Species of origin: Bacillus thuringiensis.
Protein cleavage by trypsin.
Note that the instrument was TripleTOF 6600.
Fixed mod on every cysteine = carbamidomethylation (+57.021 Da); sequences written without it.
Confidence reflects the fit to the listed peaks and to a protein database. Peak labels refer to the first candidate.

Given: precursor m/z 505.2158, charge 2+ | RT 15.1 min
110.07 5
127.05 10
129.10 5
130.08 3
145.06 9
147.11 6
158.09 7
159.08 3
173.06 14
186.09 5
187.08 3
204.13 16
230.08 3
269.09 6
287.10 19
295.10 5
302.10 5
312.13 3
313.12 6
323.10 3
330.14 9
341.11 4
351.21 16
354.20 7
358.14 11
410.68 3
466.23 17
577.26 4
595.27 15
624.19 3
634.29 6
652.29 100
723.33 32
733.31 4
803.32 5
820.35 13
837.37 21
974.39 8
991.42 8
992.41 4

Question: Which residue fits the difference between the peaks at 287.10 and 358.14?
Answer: The gap amounts to 71.04; the matching residue is alanine (A) at residue mass 71.04.

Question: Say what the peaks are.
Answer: 129.10 [y1-H2O]; 145.06 [a2]; 147.11 [y1]; 158.09 [int NA-CO]; 173.06 [b2]; 186.09 [int NA]; 204.13 [y2]; 230.08 [int DN]; 269.09 [b3-H2O]; 287.10 [b3]; 330.14 [a4]; 341.11 [b4-NH3]; 351.21 [y3]; 358.14 [b4]; 410.68 [y8-NH3++]; 466.23 [y4]; 577.26 [y5-H2O]; 595.27 [y5]; 634.29 [y6-H2O]; 652.29 [y6]; 723.33 [y7]; 820.35 [y8-NH3]; 837.37 [y8]

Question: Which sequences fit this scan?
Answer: GDNAGEDFGK
Probability: 99%
Also possible: none close

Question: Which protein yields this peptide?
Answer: Biofilm matrix protein CalY (calY1_1, A0A9X6KU93), residues 95 to 104; the same sequence is also encoded elsewhere (other genes: 8).

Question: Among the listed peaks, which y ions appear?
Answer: y1, y2, y3, y4, y5, y6, y7 and y8.

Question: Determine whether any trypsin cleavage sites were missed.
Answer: Missed cleavages: none.